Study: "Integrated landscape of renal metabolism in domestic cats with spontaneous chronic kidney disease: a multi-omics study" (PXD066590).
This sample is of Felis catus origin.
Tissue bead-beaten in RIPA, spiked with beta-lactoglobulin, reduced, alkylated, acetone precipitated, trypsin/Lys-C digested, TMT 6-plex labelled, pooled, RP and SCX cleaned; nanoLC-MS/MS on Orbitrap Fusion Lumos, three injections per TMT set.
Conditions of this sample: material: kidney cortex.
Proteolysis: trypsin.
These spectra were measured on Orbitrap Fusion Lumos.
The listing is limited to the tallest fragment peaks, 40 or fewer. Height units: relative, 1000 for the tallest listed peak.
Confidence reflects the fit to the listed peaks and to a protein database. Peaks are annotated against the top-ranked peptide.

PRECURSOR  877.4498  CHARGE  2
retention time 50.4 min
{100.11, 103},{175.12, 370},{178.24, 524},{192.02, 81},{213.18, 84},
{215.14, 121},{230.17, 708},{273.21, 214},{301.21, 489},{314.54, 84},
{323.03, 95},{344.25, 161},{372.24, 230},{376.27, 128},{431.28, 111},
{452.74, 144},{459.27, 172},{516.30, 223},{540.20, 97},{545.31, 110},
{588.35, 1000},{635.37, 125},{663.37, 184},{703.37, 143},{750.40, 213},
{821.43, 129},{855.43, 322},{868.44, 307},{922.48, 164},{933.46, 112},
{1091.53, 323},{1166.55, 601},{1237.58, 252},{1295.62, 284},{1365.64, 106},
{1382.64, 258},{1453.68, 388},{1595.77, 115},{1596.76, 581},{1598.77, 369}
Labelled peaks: {"175.12": "y1", "588.35": "y5", "703.37": "y6", "933.46": "y8", "1091.53": "y10", "1295.62": "y12", "1382.64": "y13", "1453.68": "y14", "301.21": "b1", "372.24": "b2", "459.27": "b3", "516.30": "b4", "663.37": "b5", "750.40": "b6", "821.43": "b7", "922.48": "b8", "1166.55": "b10", "1237.58": "b11", "1365.64": "b12", "273.21": "a1", "344.25": "a2", "431.28": "a3", "635.37": "a5", "868.44": "precursor-H2O++", "215.14": "int TL", "230.17": "intact tag"}
Peptide call: [TMT6plex]-AASGFSATEDAQTLR
Confidence: 99%
Competing matches: n/a
Chemical formula: C71[13C]4H121N20[15N]O27; Backbone bonds with an ion: 13 of 14; From protein: Annexin (ANXA5, A0ABI7ZFW7); Protein positions: 31-45; Protein's organism: Felis catus; Order not fixed by the main ion series: T13-L14